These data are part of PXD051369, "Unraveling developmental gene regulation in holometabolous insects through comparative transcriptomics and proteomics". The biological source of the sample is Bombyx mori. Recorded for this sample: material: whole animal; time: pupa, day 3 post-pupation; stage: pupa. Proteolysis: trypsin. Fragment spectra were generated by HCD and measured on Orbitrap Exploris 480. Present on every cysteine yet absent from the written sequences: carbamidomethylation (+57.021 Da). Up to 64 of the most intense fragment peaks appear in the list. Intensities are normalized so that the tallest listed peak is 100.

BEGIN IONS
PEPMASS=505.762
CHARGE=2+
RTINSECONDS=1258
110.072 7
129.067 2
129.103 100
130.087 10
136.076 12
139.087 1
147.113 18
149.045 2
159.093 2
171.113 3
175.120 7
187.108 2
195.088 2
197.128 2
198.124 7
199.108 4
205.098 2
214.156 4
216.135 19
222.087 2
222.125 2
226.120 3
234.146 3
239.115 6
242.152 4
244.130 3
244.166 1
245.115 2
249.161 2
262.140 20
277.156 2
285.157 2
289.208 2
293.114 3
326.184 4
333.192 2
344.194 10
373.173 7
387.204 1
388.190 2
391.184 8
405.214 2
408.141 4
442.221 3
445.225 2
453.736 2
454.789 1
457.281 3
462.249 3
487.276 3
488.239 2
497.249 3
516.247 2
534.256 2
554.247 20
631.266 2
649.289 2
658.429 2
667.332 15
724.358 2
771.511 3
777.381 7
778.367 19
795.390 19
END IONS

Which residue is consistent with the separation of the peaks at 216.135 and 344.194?
It works out to 128.059, which fits glutamine (Q) (residue mass 128.059).

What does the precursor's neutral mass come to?
The neutral mass is 1009.509 Da, from (m/z − 1.00728) × 2.

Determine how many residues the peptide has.
8 amino acid residues.

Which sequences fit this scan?
1. SKQIYEDK - 99%

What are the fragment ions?
129.103,y1-18
554.247,y4
262.140,y2
795.390,y6
216.135,b2
778.367,y6-17
147.113,y1
667.332,y5
136.076,Y immonium
344.194,b3
130.087,y1-17
391.184,y3
373.173,y3-18
777.381,y6-18
198.124,b2-18
214.156,int. QI-28
242.152,int. QI
199.108,b2-17
408.141,int. YED
326.184,b3-18
462.249,y7^2+
497.249,prec-17^2+
293.114,int. YE
244.130,y2-18
457.281,b4
277.156,int. IY
453.736,y7-17^2+
249.161,int. IY-28
405.214,int. QIY
534.256,int. QIYE
245.115,y2-17